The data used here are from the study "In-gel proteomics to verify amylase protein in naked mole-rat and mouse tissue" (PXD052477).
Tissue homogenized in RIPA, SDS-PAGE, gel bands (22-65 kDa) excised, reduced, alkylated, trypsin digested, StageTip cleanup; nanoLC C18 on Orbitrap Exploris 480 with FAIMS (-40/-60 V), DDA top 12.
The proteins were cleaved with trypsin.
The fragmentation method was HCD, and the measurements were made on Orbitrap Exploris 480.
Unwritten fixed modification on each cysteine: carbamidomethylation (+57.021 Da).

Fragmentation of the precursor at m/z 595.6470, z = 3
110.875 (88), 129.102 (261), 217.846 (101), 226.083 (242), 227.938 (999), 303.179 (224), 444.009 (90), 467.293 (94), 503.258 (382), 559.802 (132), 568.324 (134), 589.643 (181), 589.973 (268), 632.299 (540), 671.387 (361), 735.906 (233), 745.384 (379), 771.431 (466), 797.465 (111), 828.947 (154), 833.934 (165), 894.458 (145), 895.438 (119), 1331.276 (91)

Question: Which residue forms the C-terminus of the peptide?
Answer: That is arginine (R).

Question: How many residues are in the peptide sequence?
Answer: Residue count: 15.

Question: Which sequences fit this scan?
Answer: ENAELRAQKLEAEQR (confidence 99%)

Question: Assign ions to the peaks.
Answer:
y2	303.179
y4	503.258
y5	632.299
y6	745.384
y11^2+	671.387
y12^2+	735.906
y13^2+	771.431
b2-H2O	226.083
b8-NH3	895.438
b10-H2O^2+	568.324
p-H2O^3+	589.643
p-NH3^3+	589.973

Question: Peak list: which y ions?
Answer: y2, y4, y5, y6, y11, y12 and y13.

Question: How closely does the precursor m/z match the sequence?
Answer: The calculated m/z equals 595.6465; accordingly, the error equals +0.8 ppm.

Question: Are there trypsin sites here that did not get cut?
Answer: Missed cleavage count: 2; located after R6 and K9.

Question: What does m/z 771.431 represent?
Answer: The identity of the m/z 771.431 peak is y13^2+: the last 13 residues (AELRAQKLEAEQR), charge 2+.